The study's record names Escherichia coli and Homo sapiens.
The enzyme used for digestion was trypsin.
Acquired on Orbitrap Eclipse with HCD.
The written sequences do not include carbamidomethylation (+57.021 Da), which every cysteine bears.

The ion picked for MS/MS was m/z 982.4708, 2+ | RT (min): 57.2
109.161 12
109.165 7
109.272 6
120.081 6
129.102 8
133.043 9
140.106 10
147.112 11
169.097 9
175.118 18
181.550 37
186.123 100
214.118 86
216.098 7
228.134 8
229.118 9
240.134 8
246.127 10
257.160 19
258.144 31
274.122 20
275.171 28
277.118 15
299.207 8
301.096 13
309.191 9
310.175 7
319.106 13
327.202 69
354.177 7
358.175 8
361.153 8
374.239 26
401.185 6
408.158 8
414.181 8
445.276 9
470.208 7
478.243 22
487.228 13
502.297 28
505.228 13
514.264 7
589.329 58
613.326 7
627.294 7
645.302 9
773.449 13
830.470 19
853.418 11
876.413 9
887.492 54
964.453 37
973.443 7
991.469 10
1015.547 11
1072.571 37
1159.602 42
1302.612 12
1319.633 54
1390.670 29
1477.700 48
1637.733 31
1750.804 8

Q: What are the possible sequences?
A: NVLCSACSGQGGK(prop)SGAVQK
Certainty: probable, 90%
Competing matches: none

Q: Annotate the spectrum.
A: y1-H2O 129.102, imm(C(cam)) 133.043, y1 147.112, a2 186.123, b2 214.118, internal SGA 216.098, internal VQ 228.134, internal LC-CO 246.127, y2-H2O 257.160, y2-NH3 258.144, internal LC 274.122, y2 275.171, a3 299.207, internal CSA-H2O 301.096, b3-H2O 309.191, b3-NH3 310.175, internal CSA 319.106, b3 327.202, internal LCS 361.153, y3 374.239, y4 445.276, b4-NH3 470.208, b4 487.228, y5 502.297, y6 589.329, b6-H2O 627.294, b6 645.302, y7 773.449, y8 830.470, y9 887.492, y10 1015.547, y11 1072.571, y12 1159.602, y13-NH3 1302.612, y13 1319.633, y14 1390.670, y15 1477.700, y16 1637.733, y17 1750.804